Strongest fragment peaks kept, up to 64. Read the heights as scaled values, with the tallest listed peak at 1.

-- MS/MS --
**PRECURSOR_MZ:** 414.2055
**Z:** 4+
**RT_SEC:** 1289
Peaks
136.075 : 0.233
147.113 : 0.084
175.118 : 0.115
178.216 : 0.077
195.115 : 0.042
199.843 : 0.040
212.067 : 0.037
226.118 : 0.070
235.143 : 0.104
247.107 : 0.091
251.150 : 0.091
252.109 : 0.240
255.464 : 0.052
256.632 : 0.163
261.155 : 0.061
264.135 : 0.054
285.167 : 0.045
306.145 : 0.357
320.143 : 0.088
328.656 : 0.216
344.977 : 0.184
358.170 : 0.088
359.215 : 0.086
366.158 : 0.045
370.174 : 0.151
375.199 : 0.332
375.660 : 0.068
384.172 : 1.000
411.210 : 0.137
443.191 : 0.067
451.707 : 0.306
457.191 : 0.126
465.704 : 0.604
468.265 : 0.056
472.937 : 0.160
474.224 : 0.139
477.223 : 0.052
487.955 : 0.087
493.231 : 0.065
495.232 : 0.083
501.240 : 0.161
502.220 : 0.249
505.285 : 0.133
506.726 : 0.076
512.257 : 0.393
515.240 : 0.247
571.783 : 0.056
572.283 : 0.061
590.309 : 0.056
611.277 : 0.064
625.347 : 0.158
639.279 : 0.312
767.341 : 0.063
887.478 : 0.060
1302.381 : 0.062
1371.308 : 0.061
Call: RQGC[Carbamidomethyl]HQYVIHNNK
Confidence in the match: confident, 99%
Elemental formula: C69H108N26O20S
Monoisotopic mass: 1652.7954 Da
Backbone bonds with an ion: 10 of 12
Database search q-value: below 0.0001
Protein: Insulin receptor (INSR, P06213)
Organism: Homo sapiens
Order not shown by the fragments: R1-Q2, G3-C4
Peak assignments: 147.113 y1 | 261.155 y2 | 375.199 y3 | 512.257 y4 | 256.632 y4++ | 625.347 y5 | 887.478 y7 | 285.167 b2 | 502.220 b4 | 639.279 b5 | 320.143 b5++ | 767.341 b6 | 384.172 b6++ | 465.704 b7++ | 515.240 b8++ | 571.783 b9++ | 358.170 y3-NH3 | 495.232 y4-NH3 | 375.660 b6-NH3++ | 457.191 b7-NH3++ | 506.726 b8-NH3++ | 474.224 a4 | 251.150 internal IH | 252.109 internal HN | 136.075 immonium Y | 572.283 b9++ iso1

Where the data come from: The analysed material came from Homo sapiens. Sample details: material: retinal pigment epithelium, organelle-enriched fraction; clinical group: no AMD (Minnesota Grading System stage 1). The peptides come from proteins digested with trypsin. Spectra from Orbitrap Fusion Lumos.